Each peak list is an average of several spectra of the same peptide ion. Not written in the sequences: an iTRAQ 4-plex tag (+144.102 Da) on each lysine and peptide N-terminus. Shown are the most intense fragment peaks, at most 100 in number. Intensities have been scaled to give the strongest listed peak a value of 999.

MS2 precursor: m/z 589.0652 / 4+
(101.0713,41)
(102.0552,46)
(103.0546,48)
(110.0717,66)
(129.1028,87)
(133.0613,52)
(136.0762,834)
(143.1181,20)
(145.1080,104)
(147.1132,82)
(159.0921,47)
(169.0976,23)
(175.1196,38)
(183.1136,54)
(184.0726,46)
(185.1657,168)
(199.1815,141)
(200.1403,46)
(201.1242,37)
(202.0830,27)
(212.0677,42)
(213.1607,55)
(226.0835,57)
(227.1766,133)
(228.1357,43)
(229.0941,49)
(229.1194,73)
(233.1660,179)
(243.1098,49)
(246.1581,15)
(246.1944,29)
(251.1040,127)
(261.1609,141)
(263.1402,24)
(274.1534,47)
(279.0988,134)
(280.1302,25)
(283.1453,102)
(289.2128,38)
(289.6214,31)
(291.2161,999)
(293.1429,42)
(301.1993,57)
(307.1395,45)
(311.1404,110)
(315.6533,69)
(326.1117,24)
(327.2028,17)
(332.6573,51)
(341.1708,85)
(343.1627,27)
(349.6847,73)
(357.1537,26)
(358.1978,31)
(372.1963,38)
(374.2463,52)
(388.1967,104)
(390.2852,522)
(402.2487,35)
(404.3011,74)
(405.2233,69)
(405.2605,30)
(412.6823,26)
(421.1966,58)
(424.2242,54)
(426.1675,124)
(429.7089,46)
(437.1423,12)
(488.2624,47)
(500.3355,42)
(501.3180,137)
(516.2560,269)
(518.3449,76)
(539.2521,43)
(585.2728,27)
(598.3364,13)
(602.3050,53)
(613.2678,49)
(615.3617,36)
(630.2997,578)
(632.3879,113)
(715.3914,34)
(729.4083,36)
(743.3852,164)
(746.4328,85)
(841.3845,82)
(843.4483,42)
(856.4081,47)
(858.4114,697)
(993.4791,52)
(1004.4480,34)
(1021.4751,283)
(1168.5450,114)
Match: ENQNIDYFILVNNNQVK, 0.99
PTMs: only the fixed ones
Chemical formula: C99[13C]6H165N27[15N]2O32
Calculated mass: 2352.2317 Da
Bonds covered: 13 of 16
Residues whose order the peaks leave open: I9-N12
Fragment matches: y1 = 291.2161; Y immonium = 136.0762; b6 = 858.4114; b4 = 630.2997; y2 = 390.2852; b7 = 1021.4751; b3 = 516.2560; int. FI-CO = 233.1660; int. LV-CO = 185.1657; b5 = 743.3852; int. IL-CO = 199.1815; int. FI = 261.1609; y3-NH3 = 501.3180; int. DY = 279.0988; int. IL = 227.1766; int. DY-CO = 251.1040; int. DYF = 426.1675; b8 = 1168.5450; y4 = 632.3879; int. YF = 311.1404; b2 = 388.1967; whole tag = 145.1080; int. YF-CO = 283.1453; y5 = 746.4328; b6-NH3 = 841.3845; y3 = 518.3449; int. ID = 229.1194; int. LV = 213.1607; int. YFI = 424.2242; a4 = 602.3050; a7 = 993.4791; int. FIL = 374.2463; int. NQ = 243.1098; b4-NH3 = 613.2678; int. NN = 229.0941; a3 = 488.2624; b1 = 274.1534; E immonium = 102.0552; int. NI-CO = 200.1403; int. IDYF = 539.2521; int. NI = 228.1357; y6-NH3 = 843.4483; y3-H2O = 500.3355; Q immonium = 101.0713; int. ID-CO = 201.1242; y4-NH3 = 615.3617; y5-NH3 = 729.4083; b7-NH3 = 1004.4480; a5 = 715.3914; int. NID = 343.1627; int. NQN = 357.1537; int. LVN = 327.2028; a1 = 246.1581

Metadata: The analysed material came from Plasmodium falciparum. Frag. method: HCD.